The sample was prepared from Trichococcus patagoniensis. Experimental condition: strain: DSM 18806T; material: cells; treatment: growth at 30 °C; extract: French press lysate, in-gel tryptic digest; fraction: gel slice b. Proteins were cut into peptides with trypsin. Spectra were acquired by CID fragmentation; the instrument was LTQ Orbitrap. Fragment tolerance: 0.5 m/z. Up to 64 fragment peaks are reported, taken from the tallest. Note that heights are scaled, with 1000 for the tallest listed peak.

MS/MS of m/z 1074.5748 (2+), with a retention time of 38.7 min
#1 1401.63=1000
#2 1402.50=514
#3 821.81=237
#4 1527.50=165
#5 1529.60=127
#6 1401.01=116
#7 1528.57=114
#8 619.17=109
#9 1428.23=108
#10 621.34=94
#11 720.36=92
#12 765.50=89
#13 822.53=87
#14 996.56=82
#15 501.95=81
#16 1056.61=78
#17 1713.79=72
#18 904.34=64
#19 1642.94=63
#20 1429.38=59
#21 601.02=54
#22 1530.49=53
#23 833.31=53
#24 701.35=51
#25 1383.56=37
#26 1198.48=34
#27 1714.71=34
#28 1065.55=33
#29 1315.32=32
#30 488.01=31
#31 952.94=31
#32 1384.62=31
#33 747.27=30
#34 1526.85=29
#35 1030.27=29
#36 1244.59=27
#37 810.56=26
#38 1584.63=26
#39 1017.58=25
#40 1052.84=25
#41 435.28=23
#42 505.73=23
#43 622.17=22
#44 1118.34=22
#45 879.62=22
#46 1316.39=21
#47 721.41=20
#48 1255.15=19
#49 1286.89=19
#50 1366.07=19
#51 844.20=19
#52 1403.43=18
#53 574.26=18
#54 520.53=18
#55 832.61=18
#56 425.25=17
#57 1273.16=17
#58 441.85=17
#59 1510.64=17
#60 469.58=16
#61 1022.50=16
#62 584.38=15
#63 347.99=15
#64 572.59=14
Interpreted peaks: 347.99 [y4] | 435.28 [y5] | 488.01 [b5-H2O] | 601.02 [b6-H2O] | 619.17 [b6] | 621.34 [y7] | 622.17 [y7+i] | 701.35 [y15^2] | 720.36 [y8] | 721.41 [y8+i] | 747.27 [b7] | 765.50 [y16^2] | 821.81 [y17^2] | 833.31 [y9] | 879.62 [y18^2] | 904.34 [y10] | 952.94 [y19^2] | 996.56 [y20^2] | 1017.58 [y11] | 1030.27 [b10] | 1065.55 [precursor-H2O^2] | 1118.34 [y12] | 1244.59 [b12] | 1383.56 [y15-H2O] | 1401.63 [y15] | 1402.50 [y15+i] | 1527.50 [b15] | 1528.57 [b15+i] | 1529.60 [y16] | 1530.49 [y16+i] | 1584.63 [b16] | 1642.94 [y17] | 1713.79 [b17] | 1714.71 [b17+i]
Likeliest peptide: GVSFDLKPGETLAIVGESGSGK (high, 99%)
Elemental formula: C94H154N24O33
Error: +11.2 ppm
Share of listed intensity explained: 77%
From protein: Oligopeptide transport system ATP-binding protein (C8U37_10837, A0A2T5IKZ8)
Organism: Trichococcus patagoniensis
Neutral mass: 2147.135 Da